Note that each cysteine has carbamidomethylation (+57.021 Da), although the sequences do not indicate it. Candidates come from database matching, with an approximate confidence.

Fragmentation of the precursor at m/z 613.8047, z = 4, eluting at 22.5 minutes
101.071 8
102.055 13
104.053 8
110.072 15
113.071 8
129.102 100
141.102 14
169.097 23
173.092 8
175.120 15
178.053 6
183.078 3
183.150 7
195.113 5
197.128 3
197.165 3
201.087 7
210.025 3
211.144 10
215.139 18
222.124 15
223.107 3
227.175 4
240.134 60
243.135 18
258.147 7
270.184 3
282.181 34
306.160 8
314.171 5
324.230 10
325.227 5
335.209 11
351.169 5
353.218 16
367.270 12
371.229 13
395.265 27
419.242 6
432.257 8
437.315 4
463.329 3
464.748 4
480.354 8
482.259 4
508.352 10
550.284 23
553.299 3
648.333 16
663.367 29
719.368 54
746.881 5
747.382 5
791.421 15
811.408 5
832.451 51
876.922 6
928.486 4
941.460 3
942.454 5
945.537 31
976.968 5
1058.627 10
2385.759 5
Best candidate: EKLEAEMEAARHEHQLMLMR
ID confidence: 99%
Mass error: +3.1 ppm
Share of listed intensity explained: 33%
Species: Mus musculus
Order not shown by the fragments: E1-K2, A9-E13
Identified fragments:
- 240.134: b_2-H2O+
- 663.367: y_5+
- 550.284: y_4+
- 353.218: b_3-H2O+
- 110.072: immonium H
- 791.421: y_6+
- 175.120: y_1+
- 371.229: b_3+
- 102.055: a_1+
- 101.071: immonium Q
- 104.053: immonium M
- 306.160: y_2+
- 258.147: b_2+
- 419.242: y_3+
- 876.922: y_14++
- 976.968: y_16++
- 811.408: y_13++
- 747.382: y_12++ isotope
- 746.881: y_12++
- 314.171: internal-LEA
- 464.748: y_7++
- 482.259: b_4-H2O+
- 928.486: y_7+
- 553.299: b_5-H2O+
- 941.460: y_15++
Probable co-eluting peptide: APILIATDVASR, charge 2, m/z 613.86; its peaks: b_2+ 169.097, b_3+ 282.181, b_4+ 395.265, y_4+ 432.257, b_5+ 508.352, y_6+ 648.333, y_7+ 719.368, y_8+ 832.451, y_9+ 945.537, y_10+ 1058.627

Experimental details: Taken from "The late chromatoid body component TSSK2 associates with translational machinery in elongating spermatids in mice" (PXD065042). Sample organism: Mus musculus. Conditions of this sample: strain: C57BL/6; material: testis lysate; treatment: anti-TSSK2 immunoprecipitation; extract: co-immunoprecipitation on Protein G beads. Digestion of the proteins employed trypsin. MS/MS on Q Exactive HF, fragmentation by HCD.